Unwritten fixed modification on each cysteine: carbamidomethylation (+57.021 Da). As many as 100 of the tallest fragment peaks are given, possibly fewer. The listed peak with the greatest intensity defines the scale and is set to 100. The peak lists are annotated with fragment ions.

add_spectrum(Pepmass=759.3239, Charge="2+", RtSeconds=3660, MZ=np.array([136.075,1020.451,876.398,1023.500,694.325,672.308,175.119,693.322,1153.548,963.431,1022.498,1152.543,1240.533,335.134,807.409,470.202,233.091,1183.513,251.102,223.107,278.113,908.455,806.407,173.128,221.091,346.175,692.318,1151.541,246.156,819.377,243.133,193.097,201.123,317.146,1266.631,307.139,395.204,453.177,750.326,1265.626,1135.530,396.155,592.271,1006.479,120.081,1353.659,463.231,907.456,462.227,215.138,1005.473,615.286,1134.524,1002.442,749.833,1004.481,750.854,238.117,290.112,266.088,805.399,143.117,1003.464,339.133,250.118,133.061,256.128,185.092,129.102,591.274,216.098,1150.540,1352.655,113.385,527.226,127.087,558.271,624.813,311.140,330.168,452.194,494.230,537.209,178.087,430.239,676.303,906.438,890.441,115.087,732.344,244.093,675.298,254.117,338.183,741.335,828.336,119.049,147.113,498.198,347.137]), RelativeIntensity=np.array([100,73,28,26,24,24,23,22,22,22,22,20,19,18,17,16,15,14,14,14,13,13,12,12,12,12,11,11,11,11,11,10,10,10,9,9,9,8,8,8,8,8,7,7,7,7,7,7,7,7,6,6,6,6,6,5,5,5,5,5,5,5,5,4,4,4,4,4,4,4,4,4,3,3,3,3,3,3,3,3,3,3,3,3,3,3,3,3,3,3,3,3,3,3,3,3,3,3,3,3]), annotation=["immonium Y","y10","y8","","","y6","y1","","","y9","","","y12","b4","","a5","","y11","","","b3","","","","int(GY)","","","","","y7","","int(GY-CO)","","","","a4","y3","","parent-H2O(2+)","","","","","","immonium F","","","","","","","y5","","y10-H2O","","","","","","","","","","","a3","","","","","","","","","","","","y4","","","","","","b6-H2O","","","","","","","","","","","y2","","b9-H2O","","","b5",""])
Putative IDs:
1. GGYGYGSGFGGYGYR, 99%
Mods: none
Chemical formula: C70H88N18O21
Monoisotopic mass: 1516.6371 Da
Mass error: -2.6 ppm
Matched intensity: 44%
Bond coverage: 12 of 14
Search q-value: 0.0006
Protein's organism: Homo sapiens
Termini: one end was not made by the enzyme

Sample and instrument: The biological source of the sample is Homo sapiens. Cleaved with trypsin. Run on Q Exactive, fragmented with HCD.